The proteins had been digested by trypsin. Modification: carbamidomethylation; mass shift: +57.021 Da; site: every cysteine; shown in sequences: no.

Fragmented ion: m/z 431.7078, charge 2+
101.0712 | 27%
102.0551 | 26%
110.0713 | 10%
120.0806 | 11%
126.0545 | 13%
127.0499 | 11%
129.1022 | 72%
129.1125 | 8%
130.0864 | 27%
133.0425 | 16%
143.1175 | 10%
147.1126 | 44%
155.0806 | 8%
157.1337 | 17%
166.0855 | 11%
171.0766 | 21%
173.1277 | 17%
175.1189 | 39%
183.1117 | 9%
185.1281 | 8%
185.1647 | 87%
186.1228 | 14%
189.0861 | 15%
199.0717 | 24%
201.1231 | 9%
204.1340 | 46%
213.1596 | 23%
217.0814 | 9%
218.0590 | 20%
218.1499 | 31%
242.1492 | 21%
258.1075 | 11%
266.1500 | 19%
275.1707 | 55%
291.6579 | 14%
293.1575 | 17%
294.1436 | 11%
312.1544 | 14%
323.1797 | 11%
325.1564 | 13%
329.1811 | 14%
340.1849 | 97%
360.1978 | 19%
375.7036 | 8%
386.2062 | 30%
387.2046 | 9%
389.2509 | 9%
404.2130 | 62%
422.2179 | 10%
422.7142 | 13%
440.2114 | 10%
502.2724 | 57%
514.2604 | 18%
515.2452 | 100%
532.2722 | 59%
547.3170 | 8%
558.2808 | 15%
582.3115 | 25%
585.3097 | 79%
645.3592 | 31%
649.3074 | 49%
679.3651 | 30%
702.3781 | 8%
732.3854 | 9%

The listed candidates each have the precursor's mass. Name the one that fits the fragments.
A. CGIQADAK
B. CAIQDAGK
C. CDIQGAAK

The answer is A.

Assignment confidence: 99%
Fragment matches:
101.07 → imm(Q)
129.10 → y1-18
130.09 → y1-17
133.04 → a1
147.11 → y1
201.12 → y2-17
218.06 → b2
218.15 → y2
258.11 → int ADA
323.18 → y6^2+
386.21 → y4-18
404.21 → y4
514.26 → y5-18
515.25 → y5-17
532.27 → y5
645.36 → y6
702.38 → y7